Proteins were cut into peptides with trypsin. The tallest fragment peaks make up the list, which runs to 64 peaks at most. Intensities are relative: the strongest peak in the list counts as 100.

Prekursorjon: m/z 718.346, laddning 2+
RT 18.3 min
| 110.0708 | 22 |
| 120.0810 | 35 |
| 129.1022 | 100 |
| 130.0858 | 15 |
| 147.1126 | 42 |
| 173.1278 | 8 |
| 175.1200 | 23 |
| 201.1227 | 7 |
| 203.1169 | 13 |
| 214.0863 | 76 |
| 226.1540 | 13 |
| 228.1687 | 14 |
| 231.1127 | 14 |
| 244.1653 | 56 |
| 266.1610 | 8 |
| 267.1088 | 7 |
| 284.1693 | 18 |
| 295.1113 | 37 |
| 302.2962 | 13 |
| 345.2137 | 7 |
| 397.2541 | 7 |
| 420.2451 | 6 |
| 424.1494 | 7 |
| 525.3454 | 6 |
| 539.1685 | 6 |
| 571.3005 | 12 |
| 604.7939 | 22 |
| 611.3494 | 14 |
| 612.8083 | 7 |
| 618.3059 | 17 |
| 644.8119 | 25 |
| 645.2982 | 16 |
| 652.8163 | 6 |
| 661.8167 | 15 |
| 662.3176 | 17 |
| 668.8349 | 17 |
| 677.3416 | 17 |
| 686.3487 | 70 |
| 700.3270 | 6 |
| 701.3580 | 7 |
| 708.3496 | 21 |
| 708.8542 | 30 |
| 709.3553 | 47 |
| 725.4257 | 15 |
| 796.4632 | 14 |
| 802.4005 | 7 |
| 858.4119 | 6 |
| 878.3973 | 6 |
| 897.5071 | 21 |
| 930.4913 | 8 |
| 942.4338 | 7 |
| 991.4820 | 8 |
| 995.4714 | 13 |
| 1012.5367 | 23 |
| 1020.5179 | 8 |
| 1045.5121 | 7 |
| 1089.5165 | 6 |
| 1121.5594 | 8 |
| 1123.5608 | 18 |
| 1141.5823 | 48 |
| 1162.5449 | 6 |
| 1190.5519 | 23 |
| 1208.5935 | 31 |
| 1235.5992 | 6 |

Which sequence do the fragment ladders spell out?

From precursor m/z 718.346 and charge 2+, the neutral mass comes to 1434.677 Da.

For the y series, read from the C-terminus and start from water plus a proton (19.018):
y1 147.1126: +128.0948 = K
y2 284.1693: +137.0567 = H
y3 397.2541: +113.0848 = L/I
y4 525.3454: +128.0913 = K
y6 725.4257: +200.0803 = perhaps A + E (order unknown)
y7 796.4632: +71.0375 = A
y8 897.5071: +101.0439 = T
y9 1012.5367: +115.0296 = D
y10 1141.5823: +129.0456 = E
End of the y ladder to MH+: 294.10 = perhaps F + M(+15.99), or M + Y (order unknown)

With a proton (1.007) as the starting point, the b ladder from the N-terminus reads:
b2 295.1113: +294.1040 = perhaps F + M(+15.99), or M + Y (order unknown)
b3 424.1494: +129.0381 = E

Partial sequence: [gap 294.1040]EDTA[gap 200.0803]KLHK. Mass does not tell L from I, so L stands for either.

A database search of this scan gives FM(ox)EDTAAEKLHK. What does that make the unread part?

294.1040: FM(ox), 294.104 by calculation
200.0803: AE, 200.080 by calculation
Its calculated mass is 1434.681 Da, and the precursor gives 1434.677.

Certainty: 0.99
Interpreted peaks: [(147.11, "y1"), (284.17, "y2"), (397.25, "y3"), (525.35, "y4"), (725.43, "y6"), (796.46, "y7"), (897.51, "y8"), (1012.54, "y9"), (1141.58, "y10"), (571.30, "y10 2+"), (644.81, "y11 2+"), (295.11, "b2"), (424.15, "b3"), (645.30, "b11 2+"), (129.10, "y1-H2O"), (130.09, "y1-NH3"), (266.16, "y2-H2O"), (1123.56, "y10-H2O"), (612.81, "y11-CH4SO 2+"), (231.11, "b2-CH4SO"), (686.35, "p-CH4SO 2+"), (709.36, "p-H2O 2+"), (110.07, "immonium H"), (120.08, "immonium F")]